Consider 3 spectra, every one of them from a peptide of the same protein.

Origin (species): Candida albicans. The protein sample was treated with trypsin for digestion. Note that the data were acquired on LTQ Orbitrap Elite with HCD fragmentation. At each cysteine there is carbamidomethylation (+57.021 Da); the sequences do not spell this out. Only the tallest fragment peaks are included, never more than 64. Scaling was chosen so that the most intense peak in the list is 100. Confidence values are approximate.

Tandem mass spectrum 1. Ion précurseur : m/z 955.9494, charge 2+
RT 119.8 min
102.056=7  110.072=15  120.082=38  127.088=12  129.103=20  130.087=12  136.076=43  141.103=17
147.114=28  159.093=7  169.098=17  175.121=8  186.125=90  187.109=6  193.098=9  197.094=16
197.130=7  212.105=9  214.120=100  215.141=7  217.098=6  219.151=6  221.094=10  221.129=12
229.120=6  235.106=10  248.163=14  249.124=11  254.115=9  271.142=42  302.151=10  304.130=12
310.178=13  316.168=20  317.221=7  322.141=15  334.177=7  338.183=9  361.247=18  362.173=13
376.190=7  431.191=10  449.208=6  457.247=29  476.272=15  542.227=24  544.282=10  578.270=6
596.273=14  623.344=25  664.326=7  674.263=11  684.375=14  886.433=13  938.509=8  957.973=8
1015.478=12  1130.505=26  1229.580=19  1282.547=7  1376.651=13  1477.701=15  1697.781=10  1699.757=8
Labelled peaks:
  147.11 y1+ +K
  310.18 y2+ +Y
  457.25 y3+ +F
  684.38 y5+ +NI
  886.43 y7+ +SD
  1015.48 y8+ +E
  1130.51 y9+ +D
  1229.58 y10+ +V
  1376.65 y11+ +F
  1477.70 y12+ +T
  1697.78 y14+ +GY
  214.12 b2+ +NV
  271.14 b3+ +G
  129.10 y1-H2O+
  130.09 y1-NH3+
  197.09 b2-NH3+
  254.12 b3-NH3+
  186.13 a2+
  193.10 internal GY-CO
  221.09 internal GY
  221.13 internal TF-CO
  249.12 internal TF
  304.13 internal GYT-H2O
  322.14 internal GYT
  362.17 internal FVD
  102.06 imm. E
  120.08 imm. F
  136.08 imm. Y
Interpretation: NVGYTFVDESDNIFYK
Confidence: 0.99

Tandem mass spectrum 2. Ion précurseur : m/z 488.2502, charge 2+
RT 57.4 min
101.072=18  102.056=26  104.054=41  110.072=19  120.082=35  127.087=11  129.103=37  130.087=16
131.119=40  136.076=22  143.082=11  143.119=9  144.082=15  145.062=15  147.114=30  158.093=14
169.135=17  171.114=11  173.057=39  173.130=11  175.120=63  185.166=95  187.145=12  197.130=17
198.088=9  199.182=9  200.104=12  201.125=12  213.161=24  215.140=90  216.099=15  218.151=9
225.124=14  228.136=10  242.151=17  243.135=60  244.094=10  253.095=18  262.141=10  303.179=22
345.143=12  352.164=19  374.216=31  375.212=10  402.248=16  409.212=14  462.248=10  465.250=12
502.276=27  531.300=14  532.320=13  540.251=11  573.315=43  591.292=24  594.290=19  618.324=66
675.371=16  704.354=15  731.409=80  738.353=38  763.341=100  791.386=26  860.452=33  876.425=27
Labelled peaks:
  175.12 y1+ +R
  462.25 y3+ +TW
  591.29 y4+ +E
  763.34 y6+ +GD
  876.43 y7+ +L
  213.16 b2+ +VL
  158.09 y1-NH3+
  185.17 a2+
  102.06 imm. E
Interpretation: VLGDETWR
Confidence: 0.98
Probably co-isolated: DGAGSATLSMAQAGAR (3+), giving b2+ 173.06, b3+ 244.09, y3+ 303.18, y4+ 374.22, y5+ 502.28, y6+ 573.32, y7+ 704.35, y8+ 791.39

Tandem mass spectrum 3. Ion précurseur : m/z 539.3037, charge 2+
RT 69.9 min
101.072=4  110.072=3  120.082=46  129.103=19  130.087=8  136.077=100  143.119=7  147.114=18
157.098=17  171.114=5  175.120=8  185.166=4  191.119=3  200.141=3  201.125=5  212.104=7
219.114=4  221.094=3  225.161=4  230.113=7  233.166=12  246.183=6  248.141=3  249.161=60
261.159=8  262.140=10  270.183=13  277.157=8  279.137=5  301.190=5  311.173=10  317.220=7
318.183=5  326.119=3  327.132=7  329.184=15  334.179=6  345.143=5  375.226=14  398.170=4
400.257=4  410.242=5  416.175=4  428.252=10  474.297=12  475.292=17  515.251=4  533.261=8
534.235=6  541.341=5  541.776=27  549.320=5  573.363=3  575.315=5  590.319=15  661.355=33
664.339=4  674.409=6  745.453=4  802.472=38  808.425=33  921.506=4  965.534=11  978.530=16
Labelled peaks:
  147.11 y1+ +K
  246.18 y2+ +V
  317.22 y3+ +A
  475.29 y5+ +GT
  590.32 y6+ +D
  661.36 y7+ +A
  808.43 y8+ +F
  921.51 y9+ +L
  978.53 y10+ +G
  157.10 b2+ +VG
  270.18 b3+ +L
  130.09 y1-NH3+
  400.26 y4-H2O+
  129.10 a2+
  212.10 internal GTA-H2O
  230.11 internal GTA
  318.18 internal GLF
  329.18 internal GTAV
  345.14 internal ADGT
  120.08 imm. F
Interpretation: VGLFADGTAVK
Confidence: 0.99
Probably co-isolated: LYGATVVLDK (2+), giving y2+ 262.14, b2+ 277.16, b3+ 334.18, y3+ 375.23, y4+ 474.30, y5+ 573.36, y6+ 674.41, y7+ 745.45, y8+ 802.47, y9+ 965.53

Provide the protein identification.
Threonine dehydratase (ILV1, Q59P56).

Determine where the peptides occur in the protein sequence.
VGLFADGTAVK (284-294), VLGDETWR (295-302), NVGYTFVDESDNIFYK (549-564).

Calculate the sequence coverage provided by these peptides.
That is 35 of 569 residues, so 6%.